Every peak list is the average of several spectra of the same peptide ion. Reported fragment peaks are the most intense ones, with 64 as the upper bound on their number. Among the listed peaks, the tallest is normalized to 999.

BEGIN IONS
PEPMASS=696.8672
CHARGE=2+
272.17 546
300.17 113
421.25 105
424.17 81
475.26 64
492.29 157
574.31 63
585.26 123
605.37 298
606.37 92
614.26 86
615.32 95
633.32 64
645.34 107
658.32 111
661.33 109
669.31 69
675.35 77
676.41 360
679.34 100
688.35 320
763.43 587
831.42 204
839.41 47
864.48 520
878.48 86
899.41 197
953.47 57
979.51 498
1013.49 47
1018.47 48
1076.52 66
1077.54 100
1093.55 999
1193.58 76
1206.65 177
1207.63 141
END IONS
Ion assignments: {"421.25": "y3+", "492.29": "y4+", "605.37": "y5+", "676.41": "y6+", "763.43": "y7+", "864.48": "y8+", "979.51": "y9+", "1093.55": "y10+", "1206.65": "y11+", "300.17": "b2+", "475.26": "y4-NH3+", "1076.52": "y10-NH3+", "272.17": "a2+", "688.35": "precursor-NH3++", "606.37": "y5+ isotope", "1207.63": "y11+ isotope"}
First choice: WINDTSALAVFR (firm, 99%)
Molecular formula: C64H97N17O18
Theoretical neutral mass: 1391.7197 Da
Bonds covered: 9 of 11

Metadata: Sample origin: Zea mays. Spectra were acquired by CID fragmentation.